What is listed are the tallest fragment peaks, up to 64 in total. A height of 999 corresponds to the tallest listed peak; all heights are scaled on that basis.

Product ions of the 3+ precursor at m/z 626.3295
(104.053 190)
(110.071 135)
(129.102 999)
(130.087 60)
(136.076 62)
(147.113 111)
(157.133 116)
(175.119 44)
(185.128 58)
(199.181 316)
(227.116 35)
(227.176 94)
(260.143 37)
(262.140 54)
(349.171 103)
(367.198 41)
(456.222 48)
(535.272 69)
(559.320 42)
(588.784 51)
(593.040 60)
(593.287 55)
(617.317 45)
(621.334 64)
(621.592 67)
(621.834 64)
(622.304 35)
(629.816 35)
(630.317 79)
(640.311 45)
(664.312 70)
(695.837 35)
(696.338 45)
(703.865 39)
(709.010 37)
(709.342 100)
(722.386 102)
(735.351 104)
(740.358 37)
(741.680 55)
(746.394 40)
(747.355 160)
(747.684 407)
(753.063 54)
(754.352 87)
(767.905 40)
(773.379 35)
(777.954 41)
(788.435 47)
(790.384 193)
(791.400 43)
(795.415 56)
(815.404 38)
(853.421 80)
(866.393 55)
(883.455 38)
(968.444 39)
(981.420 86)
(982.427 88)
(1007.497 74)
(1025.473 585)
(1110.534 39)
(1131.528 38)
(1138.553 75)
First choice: NDLKEQAEVKYAAEIR, fair, 75%
Precursor neutral mass: 1875.967 Da
Fragment matches:
136.076  Imm-Y
175.119  y1
559.320  y5
703.865  y12(2+)
722.386  y6
767.905  y13(2+)
1138.553  b10-17

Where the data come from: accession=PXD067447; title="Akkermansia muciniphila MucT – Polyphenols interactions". This sample is of Akkermansia muciniphila ATCC BAA-835 origin. Conditions of this sample: strain: MucT (ATCC BAA-835); material: cells; medium: basal medium; treatment: vehicle control; time: 21 h. The digesting enzyme was trypsin. Acquisition: HCD on Orbitrap Exploris 480.